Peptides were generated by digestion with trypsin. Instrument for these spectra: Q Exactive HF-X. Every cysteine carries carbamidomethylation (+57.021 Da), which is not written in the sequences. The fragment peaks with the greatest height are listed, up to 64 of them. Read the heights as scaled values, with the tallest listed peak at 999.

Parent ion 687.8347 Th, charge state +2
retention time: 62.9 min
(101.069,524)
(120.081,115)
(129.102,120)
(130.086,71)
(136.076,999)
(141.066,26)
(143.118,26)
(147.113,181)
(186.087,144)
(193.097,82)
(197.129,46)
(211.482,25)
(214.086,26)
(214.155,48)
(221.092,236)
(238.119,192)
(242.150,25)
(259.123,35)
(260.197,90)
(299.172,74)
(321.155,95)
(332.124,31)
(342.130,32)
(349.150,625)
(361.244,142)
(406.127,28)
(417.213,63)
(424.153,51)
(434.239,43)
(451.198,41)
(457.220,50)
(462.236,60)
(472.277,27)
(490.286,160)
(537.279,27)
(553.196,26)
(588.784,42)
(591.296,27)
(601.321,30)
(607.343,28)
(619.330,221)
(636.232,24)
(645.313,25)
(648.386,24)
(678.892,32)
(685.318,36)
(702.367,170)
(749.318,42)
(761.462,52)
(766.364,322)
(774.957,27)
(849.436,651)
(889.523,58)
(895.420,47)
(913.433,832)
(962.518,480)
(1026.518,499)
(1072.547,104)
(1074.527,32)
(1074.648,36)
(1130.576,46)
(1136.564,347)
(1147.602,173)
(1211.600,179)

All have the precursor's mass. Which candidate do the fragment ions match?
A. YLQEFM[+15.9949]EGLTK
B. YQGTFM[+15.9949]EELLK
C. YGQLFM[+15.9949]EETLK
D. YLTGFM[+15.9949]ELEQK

Choose C, YGQLFM[+15.9949]EETLK. The matched b and y ions number 3 for A, 5 for B, 13 for C and 2 for D.

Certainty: very strong
Fragment ions: {"immonium Q": 101.069, "immonium F": 120.081, "y1-H2O": 129.102, "y1-NH3": 130.086, "immonium Y": 136.076, "y1": 147.113, "GQ internal": 186.087, "a2": 193.097, "QL-CO internal": 214.155, "b2": 221.092, "QL internal": 242.150, "y2": 260.197, "GQL internal": 299.172, "a3": 321.155, "b3-NH3": 332.124, "b3": 349.150, "y3": 361.244, "M[+15.9949]EE internal": 406.127, "FM[+15.9949]E internal": 424.153, "a4": 434.239, "y7^2+": 457.220, "b4": 462.236, "y4-H2O": 472.277, "y4": 490.286, "FM[+15.9949]EE internal": 553.196, "b5-H2O": 591.296, "y5-H2O": 601.321, "y5": 619.330, "y6-CH4SO": 702.367, "y6": 766.364, "y7-CH4SO": 849.436, "y7-H2O": 895.420, "y7": 913.433, "y8-CH4SO": 962.518, "y8": 1026.518, "y9-H2O": 1136.564, "y10-CH4SO": 1147.602, "y10": 1211.600}